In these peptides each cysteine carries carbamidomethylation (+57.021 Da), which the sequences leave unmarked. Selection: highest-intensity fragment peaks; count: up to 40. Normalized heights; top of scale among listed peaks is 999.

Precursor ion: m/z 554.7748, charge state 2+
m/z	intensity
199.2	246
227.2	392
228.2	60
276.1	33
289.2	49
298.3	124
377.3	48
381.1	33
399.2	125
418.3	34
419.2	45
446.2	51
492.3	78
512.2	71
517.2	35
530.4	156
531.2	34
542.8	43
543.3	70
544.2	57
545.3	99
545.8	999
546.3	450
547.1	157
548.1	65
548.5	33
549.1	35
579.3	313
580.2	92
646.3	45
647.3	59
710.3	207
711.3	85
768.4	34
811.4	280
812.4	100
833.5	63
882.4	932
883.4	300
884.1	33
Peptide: LLATMSDMAR (almost certain)
Modified residues: none
Chemical formula: C45H81N13O15S2
Monoisotopic mass: 1107.5417 Da
Explained intensity: 74%
Bond coverage: 6 of 9
Neutral mass: 1107.535 Da
Order taken from the database: M8-R10
Peaks accounted for: [(199.2, "a2"), (227.2, "b2"), (298.3, "b3"), (377.3, "y3"), (399.2, "b4"), (492.3, "y4"), (512.2, "b5-H2O"), (530.4, "b5"), (531.2, "b5 isotope"), (545.8, "precursor-H2O++"), (579.3, "y5"), (580.2, "y5 isotope"), (710.3, "y6"), (711.3, "y6 isotope"), (811.4, "y7"), (812.4, "y7 isotope"), (882.4, "y8"), (883.4, "y8 isotope")]

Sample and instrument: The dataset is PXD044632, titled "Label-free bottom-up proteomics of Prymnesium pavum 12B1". Taxon: Prymnesium parvum. Sample conditions: strain: 12B1; material: lyophilized cell pellet; extract: tryptic peptides (urea/SDS lysate). Proteins were digested with trypsin. The instrument in this experiment was Orbitrap Fusion; ions were fragmented by CID. Fragment m/z values are accurate only to about 0.5.